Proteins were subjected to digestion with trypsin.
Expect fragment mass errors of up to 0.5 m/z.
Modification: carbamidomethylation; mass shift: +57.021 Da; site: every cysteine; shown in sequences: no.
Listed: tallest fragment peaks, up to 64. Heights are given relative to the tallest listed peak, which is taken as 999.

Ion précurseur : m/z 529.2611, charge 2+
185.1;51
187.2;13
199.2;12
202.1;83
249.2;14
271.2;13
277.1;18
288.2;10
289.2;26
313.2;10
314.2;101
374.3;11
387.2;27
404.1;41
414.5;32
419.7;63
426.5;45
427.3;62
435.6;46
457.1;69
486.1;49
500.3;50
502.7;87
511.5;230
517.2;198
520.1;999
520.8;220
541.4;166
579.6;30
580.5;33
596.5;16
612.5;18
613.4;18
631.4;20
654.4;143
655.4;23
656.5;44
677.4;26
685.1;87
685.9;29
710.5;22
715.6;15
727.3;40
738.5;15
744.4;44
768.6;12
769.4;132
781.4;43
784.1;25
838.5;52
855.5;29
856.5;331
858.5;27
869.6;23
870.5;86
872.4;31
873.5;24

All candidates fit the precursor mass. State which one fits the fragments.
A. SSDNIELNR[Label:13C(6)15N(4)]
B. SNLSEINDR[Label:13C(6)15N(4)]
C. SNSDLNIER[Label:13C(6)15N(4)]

Choice C, SNSDLNIER[Label:13C(6)15N(4)]. Count the b and y ions that match: 9 for A, 7 for B and 16 for C.

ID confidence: very strong, 99%
Peak labels:
mz,ion
520.1,prec-H2O++
856.5,y7
517.2,b5
541.4,y4
654.4,y5
769.4,y6
314.2,y2
202.1,b2
427.3,y3
838.5,y7-H2O
744.4,b7
404.1,b4
727.3,b7-NH3
855.5,b8-H2O
387.2,b4-NH3
289.2,b3
655.4,y5 iso1
631.4,b6